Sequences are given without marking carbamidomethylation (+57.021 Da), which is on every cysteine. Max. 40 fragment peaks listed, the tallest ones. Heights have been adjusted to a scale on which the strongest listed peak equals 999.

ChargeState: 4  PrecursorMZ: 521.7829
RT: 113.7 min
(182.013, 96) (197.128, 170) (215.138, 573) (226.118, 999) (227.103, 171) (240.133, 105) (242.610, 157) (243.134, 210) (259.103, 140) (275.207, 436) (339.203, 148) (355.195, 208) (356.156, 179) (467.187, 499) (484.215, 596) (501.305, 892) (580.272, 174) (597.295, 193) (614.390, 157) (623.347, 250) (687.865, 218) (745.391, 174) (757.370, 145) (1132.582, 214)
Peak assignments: y2 (275.21), y4 (501.31), y5 (614.39), y10(2+) (623.35), y11(2+) (687.87), b3 (259.10), b4 (356.16), b5 (484.22), b6 (597.30), b5-NH3 (467.19), b6-NH3 (580.27), LT-H2O internal (197.13), LT internal (215.14), PQ internal (226.12), PE internal (227.10), LE internal (243.13), PQI internal (339.20), PEK internal (355.20)
Proposed peptide: SGNPQILELTCEKIPEKK (near certain, 99%)
Precursor mass error: +2.0 ppm | Share of listed intensity explained: 87% | Cleavages seen: 9 of 17

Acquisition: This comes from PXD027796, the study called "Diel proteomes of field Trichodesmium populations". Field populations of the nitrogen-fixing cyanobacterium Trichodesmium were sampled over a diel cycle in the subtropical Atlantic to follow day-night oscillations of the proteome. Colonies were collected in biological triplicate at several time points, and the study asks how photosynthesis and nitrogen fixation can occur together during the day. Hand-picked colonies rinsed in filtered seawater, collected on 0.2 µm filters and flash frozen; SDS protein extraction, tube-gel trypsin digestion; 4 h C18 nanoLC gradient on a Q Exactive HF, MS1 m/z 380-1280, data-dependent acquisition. Protease used: trypsin. The instrument used was Q Exactive HF.